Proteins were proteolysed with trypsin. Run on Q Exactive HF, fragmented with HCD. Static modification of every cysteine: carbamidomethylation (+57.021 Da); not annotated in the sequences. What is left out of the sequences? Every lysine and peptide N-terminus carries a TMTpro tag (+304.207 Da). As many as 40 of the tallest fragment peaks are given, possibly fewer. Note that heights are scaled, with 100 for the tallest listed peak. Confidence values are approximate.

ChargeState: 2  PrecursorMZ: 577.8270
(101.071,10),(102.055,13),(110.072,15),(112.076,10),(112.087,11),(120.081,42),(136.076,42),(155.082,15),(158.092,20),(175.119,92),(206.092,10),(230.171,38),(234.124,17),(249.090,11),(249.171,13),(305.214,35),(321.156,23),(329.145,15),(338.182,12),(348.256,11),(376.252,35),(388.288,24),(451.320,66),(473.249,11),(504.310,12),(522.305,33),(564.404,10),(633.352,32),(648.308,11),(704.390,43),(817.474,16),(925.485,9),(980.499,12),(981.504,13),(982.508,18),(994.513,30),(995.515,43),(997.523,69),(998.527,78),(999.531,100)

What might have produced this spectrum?
AQEAIYR
Confidence in the match: 0.99
Runners-up: n/a

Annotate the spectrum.
101.07 (imm(Q)), 102.06 (imm(E)), 112.09 (imm(R-NH3)), 136.08 (imm(Y)), 158.09 (y1-NH3), 175.12 (y1), 305.21 (cleaved tag), 321.16 (y2-NH3), 329.15 (internal-QEA), 338.18 (y2), 348.26 (a1), 376.25 (b1), 504.31 (b2), 522.31 (y4), 633.35 (b3), 704.39 (b4), 817.47 (b5)

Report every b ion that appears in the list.
b1, b2, b3, b4 and b5.

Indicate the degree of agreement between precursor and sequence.
Error in ppm: -1.9 (calculated m/z 577.8281).